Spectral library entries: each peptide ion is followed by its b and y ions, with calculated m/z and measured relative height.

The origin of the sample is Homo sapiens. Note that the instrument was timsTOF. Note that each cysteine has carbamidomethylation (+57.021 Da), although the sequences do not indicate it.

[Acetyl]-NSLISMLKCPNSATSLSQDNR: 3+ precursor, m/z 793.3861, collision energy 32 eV
357.18  54 = b3
470.26  55 = b4
593.80  20 = b10++
688.33  39 = b6
732.36  73 = y6
911.43  60 = y16++
920.44  90 = y8
954.95  100 = y17++
991.48  48 = y9
1011.49  51 = y18++
1068.03  60 = y19++
1186.60  54 = b10

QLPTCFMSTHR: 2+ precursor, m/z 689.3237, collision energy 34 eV
339.20  54 = b3
413.23  62 = y3
500.26  92 = y4
631.30  56 = y5
778.37  100 = y6
938.40  54 = y7
1039.44  44 = y8
1136.50  42 = y9
1249.58  46 = y10

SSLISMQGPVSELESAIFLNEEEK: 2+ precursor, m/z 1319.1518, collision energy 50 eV
401.24  59 = b4
534.24  53 = y4
648.28  44 = y5
747.37  97 = b7
761.37  81 = y6
804.39  73 = b8
908.44  55 = y7
1000.51  100 = b10
1021.52  88 = y8
1216.59  33 = b12

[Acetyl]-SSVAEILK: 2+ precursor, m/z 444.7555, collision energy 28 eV
260.20  51 = y2
316.15  100 = b3
387.19  93 = b4
502.32  41 = y4
573.36  79 = y5
672.43  40 = y6
759.46  35 = y7